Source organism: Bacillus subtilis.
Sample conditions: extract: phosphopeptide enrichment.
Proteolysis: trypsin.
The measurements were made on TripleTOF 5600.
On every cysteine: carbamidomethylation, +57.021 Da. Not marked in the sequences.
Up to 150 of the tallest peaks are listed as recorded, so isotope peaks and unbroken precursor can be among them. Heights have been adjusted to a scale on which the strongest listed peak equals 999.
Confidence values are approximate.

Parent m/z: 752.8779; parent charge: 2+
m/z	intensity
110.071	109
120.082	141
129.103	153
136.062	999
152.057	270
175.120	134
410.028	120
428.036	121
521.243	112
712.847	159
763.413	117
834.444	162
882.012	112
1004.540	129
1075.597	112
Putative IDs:
  AGDDAAGLAISEKMR: fairly confident, 90%
Modifications: none | Calculated mass: 1503.7351 Da | Error: +4.1 ppm | Intensity explained: 22% | Backbone bonds with an ion: 5 of 14 | Protein match: Flagellin (hag, P02968) | Residues: 39-53 | Organism: Bacillus subtilis | Neutral mass: 1503.741 Da
Matched peaks:
175.120 y1+
763.413 y6+
834.444 y7+
1004.540 y9+
1075.597 y10+